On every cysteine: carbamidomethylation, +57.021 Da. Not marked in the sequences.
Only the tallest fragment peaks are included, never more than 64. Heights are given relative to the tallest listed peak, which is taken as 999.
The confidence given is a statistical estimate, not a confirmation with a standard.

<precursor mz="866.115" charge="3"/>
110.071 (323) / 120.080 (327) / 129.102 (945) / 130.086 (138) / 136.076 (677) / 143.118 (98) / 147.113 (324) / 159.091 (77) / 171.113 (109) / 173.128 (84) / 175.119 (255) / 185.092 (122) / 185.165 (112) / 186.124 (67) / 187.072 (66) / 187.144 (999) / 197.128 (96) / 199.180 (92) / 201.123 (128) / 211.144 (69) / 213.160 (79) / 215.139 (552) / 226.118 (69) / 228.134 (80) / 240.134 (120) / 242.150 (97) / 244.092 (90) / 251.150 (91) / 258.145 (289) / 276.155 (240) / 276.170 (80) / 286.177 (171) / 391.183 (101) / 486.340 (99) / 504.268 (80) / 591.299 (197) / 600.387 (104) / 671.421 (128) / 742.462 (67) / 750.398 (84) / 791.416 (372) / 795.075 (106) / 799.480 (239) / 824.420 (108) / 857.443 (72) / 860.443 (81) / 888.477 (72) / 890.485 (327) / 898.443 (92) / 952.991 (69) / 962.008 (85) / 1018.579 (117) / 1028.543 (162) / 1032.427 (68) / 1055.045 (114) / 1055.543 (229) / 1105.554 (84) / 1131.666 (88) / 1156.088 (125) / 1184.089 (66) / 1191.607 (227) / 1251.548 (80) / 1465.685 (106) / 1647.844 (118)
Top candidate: TLATTGEFKGETNDLKVSISLDEK 0.99
PTMs: none
Calculated mass: 2595.3279 Da
Share of listed intensity explained: 64%
Cleavages seen: 16 of 23
Measured neutral mass: 2595.323 Da
Residues the ladder does not order: T1-L2, G6-E7, G10-D14, S18-I19
Peak annotations:
a2	187.144
y1-H2O	129.102
b2	215.139
y7	791.416
Imm-F	120.080
y8	890.485
y1	147.113
y2-H2O	258.145
y2	276.155
y19++ 13C	1055.543
y22++	1191.607
y5	591.299
b3	286.177
y1-NH3	130.086
internal SI	201.123
y21++	1156.088
y15	1647.844
y9	1018.579
y19++	1055.045
y15++	824.420
b14	1465.685
y3	391.183
b2-H2O	197.128
y10	1131.666
y17++	962.008
internal SI-CO	173.128
y20++	1105.554
p-NH3+++	860.443
y4	504.268
internal FK	276.170
y16++	888.477
internal KG	186.124
internal GE	187.072

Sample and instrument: Sampled organism(s): Prevotella intermedia ATCC 25611 = DSM 20706. Recorded for this sample: strain: ATCC 25611; medium: brain-heart infusion and tryptic soy broth with hemin, vitamin K and cysteine; time: 24 h growth. Proteolysis was carried out with trypsin. Data acquired on Orbitrap Fusion Lumos.